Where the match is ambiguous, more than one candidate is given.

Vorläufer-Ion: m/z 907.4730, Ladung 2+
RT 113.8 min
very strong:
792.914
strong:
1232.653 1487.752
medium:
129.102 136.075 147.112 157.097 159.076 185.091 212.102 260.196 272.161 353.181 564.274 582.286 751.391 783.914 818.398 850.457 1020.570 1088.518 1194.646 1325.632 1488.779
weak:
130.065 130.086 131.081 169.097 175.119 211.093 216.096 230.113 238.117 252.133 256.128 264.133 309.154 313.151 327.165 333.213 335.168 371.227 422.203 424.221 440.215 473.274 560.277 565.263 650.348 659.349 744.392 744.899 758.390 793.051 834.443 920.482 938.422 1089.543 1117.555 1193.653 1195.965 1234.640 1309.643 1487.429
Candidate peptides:
- AASPPGTPDGLVTNFEIK (firm)
Elemental formula: C81H128N20O27
Error: +3.1 ppm
Explained intensity: 62%
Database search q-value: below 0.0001
Neutral mass: 1812.931 Da
Stretches of unproven order: A1-S3, G6-T7, P8-D9, G10-L11, N14-E16
Ion assignments: 129.102 is y1-18 | 130.086 is y1-17 | 131.081 is internal-AS-28 | 147.112 is y1 | 157.097 is internal-SP-28 | 159.076 is internal-AS | 185.091 is internal-SP | 212.102 is b3-18 | 216.096 is internal-TN | 230.113 is b3 | 238.117 is internal-ASP-18 | 252.133 is internal-PPG | 256.128 is internal-ASP | 260.196 is y2 | 309.154 is b4-18 | 327.165 is b4 | 353.181 is internal-ASPP | 371.227 is y3-18 | 424.221 is b5 | 564.274 is b7-18 | 565.263 is internal-PPGTPD | 582.286 is b7 | 650.348 is y5 | 744.392 is y14^2+ | 744.899 is y14^2+ isotope | 751.391 is y6 | 783.914 is y15-18^2+ | 792.914 is y15^2+ | 850.457 is y7 | 1020.570 is y9 | 1232.653 is y11

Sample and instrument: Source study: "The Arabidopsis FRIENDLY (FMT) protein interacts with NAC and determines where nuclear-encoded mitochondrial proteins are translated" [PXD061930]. This one is from Arabidopsis thaliana. Conditions of this sample: material: seedlings; time: 8 days growth, 6 h biotin labelling; medium: liquid medium; extract: streptavidin-purified biotinylated proteins, on-bead trypsin digest. Digested with trypsin. MS/MS acquired on Q Exactive Plus.